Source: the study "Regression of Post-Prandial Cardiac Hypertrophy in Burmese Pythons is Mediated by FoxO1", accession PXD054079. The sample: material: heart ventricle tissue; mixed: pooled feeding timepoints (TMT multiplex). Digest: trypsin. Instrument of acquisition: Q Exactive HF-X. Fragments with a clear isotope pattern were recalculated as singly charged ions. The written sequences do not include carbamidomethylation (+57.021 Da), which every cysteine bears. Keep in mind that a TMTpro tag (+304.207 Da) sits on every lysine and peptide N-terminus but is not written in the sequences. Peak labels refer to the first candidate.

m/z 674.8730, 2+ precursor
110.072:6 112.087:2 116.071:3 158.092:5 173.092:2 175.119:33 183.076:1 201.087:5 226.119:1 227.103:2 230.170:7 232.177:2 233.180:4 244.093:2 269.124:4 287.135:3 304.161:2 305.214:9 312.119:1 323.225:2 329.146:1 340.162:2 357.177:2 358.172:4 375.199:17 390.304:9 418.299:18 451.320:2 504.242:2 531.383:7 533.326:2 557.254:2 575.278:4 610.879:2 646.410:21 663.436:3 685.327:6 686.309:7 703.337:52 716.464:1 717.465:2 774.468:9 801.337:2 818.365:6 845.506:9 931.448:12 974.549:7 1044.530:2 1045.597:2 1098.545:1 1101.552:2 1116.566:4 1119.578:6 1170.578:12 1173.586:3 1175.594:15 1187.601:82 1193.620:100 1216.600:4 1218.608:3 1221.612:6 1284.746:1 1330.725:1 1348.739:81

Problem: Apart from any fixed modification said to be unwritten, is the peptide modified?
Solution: No.

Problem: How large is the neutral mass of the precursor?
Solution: Neutral mass: 1347.731 Da; formula: (m/z − 1.00728) × 2.

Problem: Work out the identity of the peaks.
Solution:
* 112.087 = immonium R-NH3
* 158.092 = y1-NH3
* 175.119 = y1
* 287.135 = y2-NH3
* 304.161 = y2
* 305.214 = cleaved tag
* 329.146 = internal QAE
* 357.177 = internal LDQ
* 358.172 = y3-NH3
* 375.199 = y3
* 390.304 = a1
* 418.299 = b1
* 504.242 = y4
* 531.383 = b2
* 575.278 = y5
* 646.410 = b3
* 685.327 = y6-H2O
* 686.309 = y6-NH3
* 703.337 = y6
* 774.468 = b4
* 801.337 = y7-NH3
* 818.365 = y7
* 845.506 = b5
* 931.448 = y8
* 974.549 = b6
* 1348.739 = precursor

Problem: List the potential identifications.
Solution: ILDQAEAER
Match confidence: secure, 99%

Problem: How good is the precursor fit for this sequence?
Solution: The expected m/z is 674.8732, making the error -0.3 ppm.